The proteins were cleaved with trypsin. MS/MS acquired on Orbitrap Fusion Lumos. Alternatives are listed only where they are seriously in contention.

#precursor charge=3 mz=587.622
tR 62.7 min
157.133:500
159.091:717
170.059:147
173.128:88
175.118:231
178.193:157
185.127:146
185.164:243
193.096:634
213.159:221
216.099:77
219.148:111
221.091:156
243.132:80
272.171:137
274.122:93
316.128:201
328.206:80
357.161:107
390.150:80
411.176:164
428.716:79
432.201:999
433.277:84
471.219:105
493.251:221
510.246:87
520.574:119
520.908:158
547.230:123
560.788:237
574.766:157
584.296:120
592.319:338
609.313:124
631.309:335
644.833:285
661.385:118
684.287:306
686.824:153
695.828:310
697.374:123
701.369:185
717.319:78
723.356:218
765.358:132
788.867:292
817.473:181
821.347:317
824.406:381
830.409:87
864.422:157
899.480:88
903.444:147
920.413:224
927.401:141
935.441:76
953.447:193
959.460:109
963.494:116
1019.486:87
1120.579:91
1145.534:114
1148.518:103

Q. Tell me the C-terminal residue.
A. Arginine, written R.

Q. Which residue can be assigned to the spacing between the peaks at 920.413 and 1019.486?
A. The two peaks differ by 99.073; this matches valine (V), residue mass 99.068.

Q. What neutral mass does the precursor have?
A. It comes to 1759.844 Da, via (m/z − 1.00728) × 3.

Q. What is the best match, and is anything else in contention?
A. ALWEIEVVHHDPC(cam)R
Confidence: very strong

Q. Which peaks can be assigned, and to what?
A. 157.133 -> a2 | 159.091 -> imm W | 175.118 -> y1 | 185.127 -> b2 | 243.132 -> int EI | 274.122 -> y4++ | 316.128 -> int WE | 390.150 -> int HHD | 411.176 -> y6++ | 432.201 -> y3 | 510.246 -> y8++ | 547.230 -> y4 | 574.766 -> y9++ | 631.309 -> y10++ | 684.287 -> y5 | 686.824 -> y11-H2O++ | 695.828 -> y11++ | 788.867 -> y12++ | 821.347 -> y6 | 920.413 -> y7 | 1019.486 -> y8 | 1148.518 -> y9
Looks chimeric with: RLEAELAAHEPAIQGVLDTGKK [z=4] - 433.277 -> y4 | 661.385 -> y6 | 817.473 -> y8 | 1120.579 -> b10